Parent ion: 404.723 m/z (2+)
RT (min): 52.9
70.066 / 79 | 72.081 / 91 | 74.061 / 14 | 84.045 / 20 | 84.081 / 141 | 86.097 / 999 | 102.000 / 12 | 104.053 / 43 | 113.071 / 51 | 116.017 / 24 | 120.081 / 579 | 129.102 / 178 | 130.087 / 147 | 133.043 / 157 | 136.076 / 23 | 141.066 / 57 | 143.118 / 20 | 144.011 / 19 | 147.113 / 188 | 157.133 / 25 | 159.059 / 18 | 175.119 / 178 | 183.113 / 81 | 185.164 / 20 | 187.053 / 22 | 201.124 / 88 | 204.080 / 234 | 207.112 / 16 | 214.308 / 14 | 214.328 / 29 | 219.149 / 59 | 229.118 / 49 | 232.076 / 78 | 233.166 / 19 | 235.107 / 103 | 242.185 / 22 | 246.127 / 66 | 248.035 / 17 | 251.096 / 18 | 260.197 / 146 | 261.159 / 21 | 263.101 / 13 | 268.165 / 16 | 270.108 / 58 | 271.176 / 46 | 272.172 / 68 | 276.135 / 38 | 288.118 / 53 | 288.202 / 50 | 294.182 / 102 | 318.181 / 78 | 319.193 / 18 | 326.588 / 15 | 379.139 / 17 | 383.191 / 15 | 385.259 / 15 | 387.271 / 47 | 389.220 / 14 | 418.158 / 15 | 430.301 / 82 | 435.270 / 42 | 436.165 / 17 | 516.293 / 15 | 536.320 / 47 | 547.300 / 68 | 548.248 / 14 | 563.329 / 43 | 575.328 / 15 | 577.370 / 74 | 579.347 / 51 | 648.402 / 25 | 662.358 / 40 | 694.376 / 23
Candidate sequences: {"C[Carbamidomethyl]AFGILK": "98%"}
PTMs: carbamidomethylation on C1
Formula: C37H61N9O9S
Calculated mass: 807.4313 Da
Share of listed intensity explained: 60%
Bond coverage: 6 of 6
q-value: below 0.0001
Protein's organism: Dreissena polymorpha
Order not shown by the fragments: none
Identified fragments: {"147.113": "y1", "260.197": "y2", "430.301": "y4", "577.370": "y5", "648.402": "y6", "232.076": "b2", "379.139": "b3", "436.165": "b4", "129.102": "y1-H2O", "130.087": "y1-NH3", "242.185": "y2-H2O", "418.158": "b4-H2O", "133.043": "a1", "204.080": "a2", "276.135": "internal-AFG", "318.181": "internal-FGI", "389.220": "internal-AFGI", "84.081": "K-NH3 immonium", "86.097": "L/I immonium", "120.081": "F immonium"}

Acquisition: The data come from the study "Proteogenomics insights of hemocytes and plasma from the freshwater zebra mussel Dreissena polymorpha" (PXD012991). The sample was sourced from Dreissena polymorpha. The protease here was trypsin. Data acquired on Q Exactive.